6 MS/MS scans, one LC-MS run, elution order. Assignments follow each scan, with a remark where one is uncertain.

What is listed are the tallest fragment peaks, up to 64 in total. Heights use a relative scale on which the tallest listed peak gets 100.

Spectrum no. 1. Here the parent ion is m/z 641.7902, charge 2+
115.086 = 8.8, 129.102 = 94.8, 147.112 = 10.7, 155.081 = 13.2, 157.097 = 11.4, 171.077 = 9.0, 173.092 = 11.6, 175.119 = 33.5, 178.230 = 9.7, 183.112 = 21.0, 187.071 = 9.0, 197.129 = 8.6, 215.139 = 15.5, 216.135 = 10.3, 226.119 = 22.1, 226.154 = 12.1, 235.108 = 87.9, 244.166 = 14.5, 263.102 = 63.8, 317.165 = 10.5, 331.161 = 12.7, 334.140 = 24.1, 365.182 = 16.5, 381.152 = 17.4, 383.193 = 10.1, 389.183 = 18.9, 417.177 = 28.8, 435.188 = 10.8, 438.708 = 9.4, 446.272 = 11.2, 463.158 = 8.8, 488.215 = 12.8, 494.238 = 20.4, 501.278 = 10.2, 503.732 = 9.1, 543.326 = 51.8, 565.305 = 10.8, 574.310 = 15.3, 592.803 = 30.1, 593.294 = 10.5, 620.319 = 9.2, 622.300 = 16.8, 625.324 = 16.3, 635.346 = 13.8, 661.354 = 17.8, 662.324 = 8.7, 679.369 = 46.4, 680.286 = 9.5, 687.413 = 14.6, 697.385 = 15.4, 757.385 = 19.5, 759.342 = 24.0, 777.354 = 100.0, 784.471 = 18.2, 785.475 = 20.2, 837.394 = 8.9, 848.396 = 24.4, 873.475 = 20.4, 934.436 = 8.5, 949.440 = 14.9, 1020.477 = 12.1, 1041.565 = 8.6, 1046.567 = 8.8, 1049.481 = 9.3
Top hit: DFATAPPTS[+79.9663]PAK
Confidence: 0.75
Close rivals: DFATAPPT[+79.9663]SPAK, 0.15
Positional isomers that this scan does not fully resolve.
Matched peaks for the leading candidate: 129.102 y1-18 | 147.112 y1 | 235.108 a2 | 263.102 b2 | 334.140 b3 | 389.183 y7^2 | 417.177 b4-18 | 435.188 b4 | 463.158 int. PPTS[+79.9663] | 488.215 b5-18 | 592.803 parent-98^2 | 759.342 y7-18 | 777.354 y7 | 848.396 y8 | 949.440 y9 | 1020.477 y10

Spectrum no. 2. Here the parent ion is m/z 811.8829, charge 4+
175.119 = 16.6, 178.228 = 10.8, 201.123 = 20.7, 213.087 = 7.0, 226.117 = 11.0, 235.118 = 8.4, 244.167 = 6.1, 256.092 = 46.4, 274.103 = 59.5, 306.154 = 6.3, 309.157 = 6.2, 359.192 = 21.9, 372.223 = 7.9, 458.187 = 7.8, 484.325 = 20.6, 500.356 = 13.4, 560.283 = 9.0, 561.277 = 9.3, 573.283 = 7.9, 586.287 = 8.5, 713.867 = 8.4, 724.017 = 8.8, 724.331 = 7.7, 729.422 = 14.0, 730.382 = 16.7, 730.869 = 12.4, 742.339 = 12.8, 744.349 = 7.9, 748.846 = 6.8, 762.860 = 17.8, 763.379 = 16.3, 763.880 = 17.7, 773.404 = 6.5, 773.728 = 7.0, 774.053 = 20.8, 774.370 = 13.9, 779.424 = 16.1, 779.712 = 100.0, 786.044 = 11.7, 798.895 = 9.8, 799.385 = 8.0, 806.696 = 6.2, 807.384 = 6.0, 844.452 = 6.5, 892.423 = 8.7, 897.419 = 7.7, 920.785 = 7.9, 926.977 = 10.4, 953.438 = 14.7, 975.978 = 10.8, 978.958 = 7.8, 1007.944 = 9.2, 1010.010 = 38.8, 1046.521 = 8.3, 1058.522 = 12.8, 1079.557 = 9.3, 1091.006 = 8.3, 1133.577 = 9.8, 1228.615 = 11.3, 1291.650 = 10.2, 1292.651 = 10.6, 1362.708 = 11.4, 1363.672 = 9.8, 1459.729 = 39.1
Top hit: ASDIPSSDAKSS[+79.9663]PPVEHPAGTSTTDNDVIIR
Confidence: 0.50
Close rivals: ASDIPS[+79.9663]SDAKSSPPVEHPAGTSTTDNDVIIR, 0.15; ASDIPSS[+79.9663]DAKSSPPVEHPAGTSTTDNDVIIR, 0.15; ASDIPSSDAKS[+79.9663]SPPVEHPAGTSTTDNDVIIR, 0.10
Positional isomers that this scan does not fully resolve.
Matched peaks for the leading candidate: 175.119 y1 | 226.117 int. PAG | 256.092 b3-18 | 274.103 b3 | 306.154 int. HPA | 458.187 int. PSSDA | 500.356 y4 | 560.283 int. PPVEH | 586.287 int. PSSDAK | 729.422 y6 | 798.895 y15^2 | 807.384 parent-18^4 | 844.452 y7 | 953.438 y27^3 | 1010.010 y19^2 | 1133.577 y10 | 1291.650 y12 | 1292.651 y12 isotope | 1459.729 y14

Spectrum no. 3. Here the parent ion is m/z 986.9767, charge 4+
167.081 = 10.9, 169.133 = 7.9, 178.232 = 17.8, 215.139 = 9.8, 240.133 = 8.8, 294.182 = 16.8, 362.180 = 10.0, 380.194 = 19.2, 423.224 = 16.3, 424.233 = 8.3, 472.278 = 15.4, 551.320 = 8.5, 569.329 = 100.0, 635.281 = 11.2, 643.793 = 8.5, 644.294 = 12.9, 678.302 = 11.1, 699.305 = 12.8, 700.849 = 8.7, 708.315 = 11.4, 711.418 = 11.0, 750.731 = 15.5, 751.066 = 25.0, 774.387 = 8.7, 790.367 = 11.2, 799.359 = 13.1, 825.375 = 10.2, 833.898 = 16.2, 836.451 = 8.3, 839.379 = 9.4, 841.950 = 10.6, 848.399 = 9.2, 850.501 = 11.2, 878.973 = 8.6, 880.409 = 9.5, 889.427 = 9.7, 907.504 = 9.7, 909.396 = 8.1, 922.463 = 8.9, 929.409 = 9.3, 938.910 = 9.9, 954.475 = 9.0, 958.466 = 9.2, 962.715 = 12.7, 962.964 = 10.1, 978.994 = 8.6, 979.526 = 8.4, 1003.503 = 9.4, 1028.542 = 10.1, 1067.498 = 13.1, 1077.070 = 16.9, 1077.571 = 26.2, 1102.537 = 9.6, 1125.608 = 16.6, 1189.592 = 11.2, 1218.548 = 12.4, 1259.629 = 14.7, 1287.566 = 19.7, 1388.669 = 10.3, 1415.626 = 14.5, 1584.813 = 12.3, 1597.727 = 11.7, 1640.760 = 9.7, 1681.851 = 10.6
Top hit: ELHYGREESGEQLS[+79.9663]PPVEAGQGPPGRQEPLAPPVEK
Confidence: 0.90
Molecular formula: C168H263N48O60P
Explained intensity: 53%
Matched peaks: 215.139 a2 | 294.182 int. PPV | 362.180 b3-18 | 380.194 b3 | 423.224 int. PPVE | 472.278 y4 | 551.320 y5-18 | 569.329 y5 | 635.281 b11-18^2 | 644.294 b11^2 | 699.305 b12-18^2 | 708.315 b12^2 | 750.731 y22^3 | 751.066 y22^3 isotope | 799.359 b14-98^2 | 841.950 y16-17^2 | 850.501 y8 | 878.973 y17^2 | 978.994 y19^2 | 1028.542 y20^2 | 1077.070 y21^2 | 1077.571 y21^2 isotope | 1125.608 y22^2 | 1287.566 b11 | 1415.626 b12 | 1597.727 b14-98

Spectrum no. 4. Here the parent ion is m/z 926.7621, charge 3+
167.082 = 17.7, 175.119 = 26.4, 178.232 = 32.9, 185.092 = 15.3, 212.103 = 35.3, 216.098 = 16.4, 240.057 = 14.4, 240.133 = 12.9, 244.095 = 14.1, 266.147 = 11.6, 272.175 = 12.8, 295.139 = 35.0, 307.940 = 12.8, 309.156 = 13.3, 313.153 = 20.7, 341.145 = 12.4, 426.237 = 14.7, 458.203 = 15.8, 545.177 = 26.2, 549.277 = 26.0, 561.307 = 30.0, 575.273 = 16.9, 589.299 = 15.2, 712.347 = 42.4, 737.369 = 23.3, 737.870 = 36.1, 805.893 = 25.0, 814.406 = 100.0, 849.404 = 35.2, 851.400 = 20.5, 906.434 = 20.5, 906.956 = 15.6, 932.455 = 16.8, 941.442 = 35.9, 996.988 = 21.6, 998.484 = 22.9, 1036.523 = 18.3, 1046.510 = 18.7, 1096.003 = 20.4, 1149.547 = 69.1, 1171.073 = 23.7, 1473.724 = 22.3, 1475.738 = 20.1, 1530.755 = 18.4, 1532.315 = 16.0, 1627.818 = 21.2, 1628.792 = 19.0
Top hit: LPNTYPNS[+79.9663]PSPGPGGLGGSVHYATMAR
Confidence: 0.80
Close rivals: LPNTYPNSPS[+79.9663]PGPGGLGGSVHYATMAR, 0.10
Positional isomers that this scan does not fully resolve.
Matched peaks for the leading candidate: 167.082 int. PS-18 | 175.119 y1 | 185.092 int. PS | 212.103 int. PN | 216.098 int. NT | 295.139 int. PNT-18 | 309.156 int. PGPG | 313.153 int. PNT | 426.237 b4 | 549.277 y5 | 561.307 a5 | 575.273 y11^2 | 589.299 b5 | 712.347 y6 | 737.369 y15^2 | 737.870 y15^2 isotope | 805.893 y17-17^2 | 814.406 y17^2 | 849.404 y7 | 906.434 y19^2 | 1046.510 y22-98^2 | 1149.547 y11 | 1473.724 y15 | 1530.755 y16 | 1627.818 y17

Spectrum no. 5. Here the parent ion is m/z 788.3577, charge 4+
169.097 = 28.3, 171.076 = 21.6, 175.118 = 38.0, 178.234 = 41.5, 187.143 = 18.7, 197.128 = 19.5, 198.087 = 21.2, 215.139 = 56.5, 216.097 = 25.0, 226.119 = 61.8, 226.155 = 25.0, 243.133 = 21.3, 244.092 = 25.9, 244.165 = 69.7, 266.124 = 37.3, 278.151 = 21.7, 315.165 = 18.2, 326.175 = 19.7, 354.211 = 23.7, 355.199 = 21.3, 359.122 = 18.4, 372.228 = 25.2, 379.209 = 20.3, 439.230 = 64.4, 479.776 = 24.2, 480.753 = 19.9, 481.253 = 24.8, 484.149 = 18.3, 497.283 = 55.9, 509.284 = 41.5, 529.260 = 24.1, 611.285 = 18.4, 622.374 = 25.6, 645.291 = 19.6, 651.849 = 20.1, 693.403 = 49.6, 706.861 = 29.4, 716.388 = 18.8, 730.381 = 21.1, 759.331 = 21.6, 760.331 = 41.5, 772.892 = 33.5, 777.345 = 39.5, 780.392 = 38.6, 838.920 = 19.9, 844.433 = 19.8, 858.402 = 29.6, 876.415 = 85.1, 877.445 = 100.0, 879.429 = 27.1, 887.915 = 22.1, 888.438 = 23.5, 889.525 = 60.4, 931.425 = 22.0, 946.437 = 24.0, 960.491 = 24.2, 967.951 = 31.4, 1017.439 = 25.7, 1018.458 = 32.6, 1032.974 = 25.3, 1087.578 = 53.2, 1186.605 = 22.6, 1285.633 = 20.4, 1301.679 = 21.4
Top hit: LTESMTNVLEGDSMDQDVES[+79.9663]PVAIHQPK
Confidence: 0.99
Molecular formula: C128H209N34O52PS2
Explained intensity: 53%
Matched peaks: 187.143 a2 | 197.128 b2-18 | 198.087 int. TN-18 | 215.139 b2 | 216.097 int. TN | 226.119 int. QP | 226.155 y2-18 | 243.133 int. LE | 244.092 int. DQ | 244.165 y2 | 266.124 int. HQ | 315.165 int. TNV | 326.175 b3-18 | 354.211 y3-18 | 355.199 y3-17 | 359.122 int. DQD | 372.228 y3 | 379.209 int. IHQ | 479.776 y9-98^2 | 509.284 y4 | 622.374 y5 | 645.291 b6-18 | 693.403 y6 | 759.331 b7-18 | 772.892 y14-98^2 | 777.345 b7 | 858.402 b8-18 | 876.415 b8 | 889.525 y8 | 967.951 y18-98^2 | 1087.578 y10-98 | 1301.679 y12-98

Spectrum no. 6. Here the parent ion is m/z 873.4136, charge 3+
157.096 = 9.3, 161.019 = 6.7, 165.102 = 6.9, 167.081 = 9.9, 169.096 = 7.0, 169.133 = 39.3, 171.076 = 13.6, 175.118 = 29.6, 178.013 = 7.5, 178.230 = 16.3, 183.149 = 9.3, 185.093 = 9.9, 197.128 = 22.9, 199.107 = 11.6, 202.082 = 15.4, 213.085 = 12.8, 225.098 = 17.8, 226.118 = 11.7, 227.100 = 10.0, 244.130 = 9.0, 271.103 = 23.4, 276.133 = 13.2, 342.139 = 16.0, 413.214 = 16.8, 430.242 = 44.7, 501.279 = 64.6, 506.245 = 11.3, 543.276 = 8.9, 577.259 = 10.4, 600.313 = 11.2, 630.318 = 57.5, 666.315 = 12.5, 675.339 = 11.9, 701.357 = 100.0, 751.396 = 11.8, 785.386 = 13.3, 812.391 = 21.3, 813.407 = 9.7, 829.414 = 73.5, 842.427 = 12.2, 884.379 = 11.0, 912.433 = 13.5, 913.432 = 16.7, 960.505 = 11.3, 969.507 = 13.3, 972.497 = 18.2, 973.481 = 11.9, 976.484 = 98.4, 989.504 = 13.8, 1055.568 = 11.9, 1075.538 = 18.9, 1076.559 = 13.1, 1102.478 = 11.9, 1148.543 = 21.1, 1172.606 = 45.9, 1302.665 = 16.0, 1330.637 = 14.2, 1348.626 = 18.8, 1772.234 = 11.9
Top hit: SNS[+79.9663]APLIHGLSDSSPVFQAEAPSAR
Confidence: 0.55
Close rivals: SNSAPLIHGLSDSS[+79.9663]PVFQAEAPSAR, 0.15; SNSAPLIHGLS[+79.9663]DSSPVFQAEAPSAR, 0.15; SNSAPLIHGLSDS[+79.9663]SPVFQAEAPSAR, 0.05
Positional isomers that this scan does not fully resolve.
Matched peaks for the leading candidate: 157.096 int. SP-28 | 167.081 int. SP-18 | 169.096 int. AP | 169.133 int. PV-28 | 175.118 y1 | 185.093 int. SP | 197.128 int. PV | 202.082 b2 | 271.103 b3-98 | 276.133 int. FQ | 342.139 b4-98 | 413.214 y4-17 | 430.242 y4 | 501.279 y5 | 630.318 y6 | 701.357 y7 | 812.391 y8-17 | 829.414 y8 | 976.484 y9 | 1075.538 y10 | 1172.606 y11

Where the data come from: Source organism: Mus musculus. The sample: strain: C57; material: sensorimotor cortex homogenate; treatment: alpha-synuclein preformed fibrils; time: 3 months post-injection; extract: phosphopeptide enrichment (PolyMAC). The protein sample was treated with trypsin for digestion. Spectra were recorded on Orbitrap Fusion Lumos using HCD fragmentation.